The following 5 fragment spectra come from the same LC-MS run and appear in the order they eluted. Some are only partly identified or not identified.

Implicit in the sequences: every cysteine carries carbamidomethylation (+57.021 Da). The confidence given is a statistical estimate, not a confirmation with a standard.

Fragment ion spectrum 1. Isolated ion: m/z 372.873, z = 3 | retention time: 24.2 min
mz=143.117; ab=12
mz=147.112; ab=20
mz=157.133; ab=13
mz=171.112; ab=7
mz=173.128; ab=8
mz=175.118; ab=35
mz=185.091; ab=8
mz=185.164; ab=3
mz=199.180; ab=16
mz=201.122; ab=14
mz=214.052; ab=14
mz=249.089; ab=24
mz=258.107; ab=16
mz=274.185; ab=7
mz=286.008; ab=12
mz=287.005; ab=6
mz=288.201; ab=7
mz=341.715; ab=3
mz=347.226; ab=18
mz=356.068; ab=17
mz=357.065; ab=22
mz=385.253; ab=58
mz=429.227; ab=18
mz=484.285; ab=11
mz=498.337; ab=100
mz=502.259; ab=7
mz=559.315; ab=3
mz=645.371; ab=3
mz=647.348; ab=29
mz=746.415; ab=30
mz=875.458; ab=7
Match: LGAEVYHSLK
ID confidence: 0.99
Close rivals: nothing close
Bonds covered: 8 of 9
Marked peaks:
y_1 +K 147.112
y_3 +SL 347.226
y_4 +H 484.285
y_5 +Y 647.348
y_6 +V 746.415
y_7 +E 875.458
y_9++ +GA 502.259
b_2 +LG 171.112
y_7-H2O++ 429.227
a_2 143.117
int. GAE 258.107

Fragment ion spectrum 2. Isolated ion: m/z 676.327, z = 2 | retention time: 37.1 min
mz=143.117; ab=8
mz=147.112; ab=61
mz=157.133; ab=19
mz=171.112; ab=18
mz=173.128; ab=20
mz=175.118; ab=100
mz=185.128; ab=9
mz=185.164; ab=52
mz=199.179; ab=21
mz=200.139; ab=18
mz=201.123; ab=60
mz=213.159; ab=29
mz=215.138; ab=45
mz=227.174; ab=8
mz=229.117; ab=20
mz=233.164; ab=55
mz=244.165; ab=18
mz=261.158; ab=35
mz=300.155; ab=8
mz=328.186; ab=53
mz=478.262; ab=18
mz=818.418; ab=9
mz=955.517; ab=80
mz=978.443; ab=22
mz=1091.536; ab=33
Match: no confident match

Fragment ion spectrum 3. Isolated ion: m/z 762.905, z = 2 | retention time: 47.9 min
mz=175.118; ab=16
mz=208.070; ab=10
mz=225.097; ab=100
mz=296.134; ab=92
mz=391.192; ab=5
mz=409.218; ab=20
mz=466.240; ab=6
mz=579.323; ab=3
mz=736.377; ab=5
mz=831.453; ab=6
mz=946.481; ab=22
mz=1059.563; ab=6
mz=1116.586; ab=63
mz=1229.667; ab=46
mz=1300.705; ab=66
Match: SHALGVWDRLTNR
ID confidence: 0.90
Close rivals: nothing close
Bonds covered: 5 of 12
Marked peaks:
y_1 +R 175.118
y_8 1059.563
y_9 +G 1116.586
y_10 +L 1229.667
y_11 +A 1300.705
b_2 +SH 225.097
b_3 +A 296.134
b_4 +L 409.218
b_5 +G 466.240

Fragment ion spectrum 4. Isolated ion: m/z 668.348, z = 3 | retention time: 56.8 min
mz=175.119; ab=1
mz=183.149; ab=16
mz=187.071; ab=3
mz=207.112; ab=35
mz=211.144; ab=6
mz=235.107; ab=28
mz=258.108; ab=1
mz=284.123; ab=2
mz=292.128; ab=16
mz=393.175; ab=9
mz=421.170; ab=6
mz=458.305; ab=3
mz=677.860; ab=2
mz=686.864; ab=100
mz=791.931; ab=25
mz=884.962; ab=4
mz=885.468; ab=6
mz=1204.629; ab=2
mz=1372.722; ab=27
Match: YAGEPIPATECLKDVLAR
ID confidence: 0.90
Close rivals: nothing close
Bonds covered: 7 of 17
Marked peaks:
y_1 +R 175.119
y_4 +VLA 458.305
y_10 1204.629
y_12 +PA 1372.722
y_12++ 686.864
y_14++ +PI 791.931
y_16++ +GE 884.962
b_2 +YA 235.107
b_3 +G 292.128
b_4 +E 421.170
y_12-H2O++ 677.860
a_2 207.112
a_4 393.175
int. PI-CO 183.149
int. GE 187.071
int. PI 211.144
int. AGE 258.108
int. GEP 284.123
y_16++ 13C 885.468

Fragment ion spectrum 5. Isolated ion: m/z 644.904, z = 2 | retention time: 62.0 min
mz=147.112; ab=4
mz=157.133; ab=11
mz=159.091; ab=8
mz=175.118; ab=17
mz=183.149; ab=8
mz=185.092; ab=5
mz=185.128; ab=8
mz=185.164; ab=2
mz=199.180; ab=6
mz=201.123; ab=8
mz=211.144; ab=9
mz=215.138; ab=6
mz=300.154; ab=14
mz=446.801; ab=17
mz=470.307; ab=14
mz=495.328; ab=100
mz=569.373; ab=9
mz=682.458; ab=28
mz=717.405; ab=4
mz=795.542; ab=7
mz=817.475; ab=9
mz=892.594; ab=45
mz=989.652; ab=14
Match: LADPPIIVPVVR
ID confidence: 0.99
Close rivals: nothing close
Bonds covered: 8 of 11
Marked peaks:
y_1 +R 175.118
y_4 +PVV 470.307
y_5 +V 569.373
y_6 +I 682.458
y_7 +I 795.542
y_8 +P 892.594
y_8++ 446.801
y_9 +P 989.652
y_9++ 495.328
b_2 +LA 185.128
b_3 +D 300.154
a_2 157.133
int. PI-CO 183.149
int. PI 211.144

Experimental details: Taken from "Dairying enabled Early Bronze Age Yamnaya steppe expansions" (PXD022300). Ancient dental calculus from individuals of the western Eurasian steppe, from the Eneolithic to the Late Bronze Age, was analysed by shotgun palaeoproteomics. The aim was to detect dietary milk proteins and their animal source, and to test whether dairying began at the start of the Early Bronze Age. Each run is one individual's calculus extract. Sample details: organism: Homo sapiens; material: dental calculus (ancient). Proteins were subjected to digestion with trypsin. Measurements were performed with Q Exactive HF as the instrument.